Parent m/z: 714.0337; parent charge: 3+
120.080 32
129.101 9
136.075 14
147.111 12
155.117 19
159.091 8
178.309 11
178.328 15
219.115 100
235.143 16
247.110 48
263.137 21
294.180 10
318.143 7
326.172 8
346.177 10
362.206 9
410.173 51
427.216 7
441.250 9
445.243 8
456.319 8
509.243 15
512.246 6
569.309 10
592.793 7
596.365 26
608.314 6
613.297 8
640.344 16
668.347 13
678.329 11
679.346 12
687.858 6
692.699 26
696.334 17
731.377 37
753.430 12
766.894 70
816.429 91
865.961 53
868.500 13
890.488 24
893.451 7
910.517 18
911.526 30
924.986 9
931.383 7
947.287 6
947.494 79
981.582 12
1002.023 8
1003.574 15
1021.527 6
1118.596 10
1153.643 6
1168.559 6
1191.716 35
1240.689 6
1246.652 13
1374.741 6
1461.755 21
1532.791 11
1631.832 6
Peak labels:
- 147.111: y1 +K
- 294.180: y2 +F
- 441.250: y3 +F
- 569.309: y4 +Q
- 640.344: y5 +A
- 753.430: y6 +L
- 890.488: y7 +H
- 1003.574: y8 +L
- 1118.596: y9 +D
- 1246.652: y10 +Q
- 687.858: y11++ +Q
- 1461.755: y12 +S
- 731.377: y12++
- 1532.791: y13 +A
- 766.894: y13++
- 1631.832: y14 +V
- 816.429: y14++
- 865.961: y15++ +V
- 947.494: y16++ +Y
- 247.110: b2 +M[Oxidation]V
- 410.173: b3 +Y
- 509.243: b4 +V
- 608.314: b5 +V
- 679.346: b6 +A
- 129.101: y1-H2O
- 346.177: b3-CH4SO
- 445.243: b4-CH4SO
- 219.115: a2
- 692.699: prec-CH4SO+++
- 235.143: internal-VY-CO
- 263.137: internal-VY
- 362.206: internal-VYV
- 120.080: imm F
- 136.075: imm Y
ID: M[Oxidation]VYVVASQQDLHLAQFFK
ID confidence: 0.99
Modified residues: oxidation on M1; Elemental formula: C99H150N24O27S; Mass error: -1.4 ppm; Matched intensity: 72%; Bond coverage: 16 of 17; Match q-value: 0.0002; Neutral mass: 2139.079 Da

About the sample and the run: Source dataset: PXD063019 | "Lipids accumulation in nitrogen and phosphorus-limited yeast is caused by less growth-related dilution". Species in the dataset: Yarrowia lipolytica and Rhodotorula toruloides. Sample details: strain: IFO0880; material: cells; method: label-free data-dependent acquisition, Orbitrap Fusion Lumos. The proteins underwent trypsin digestion. Method used for fragmentation: HCD.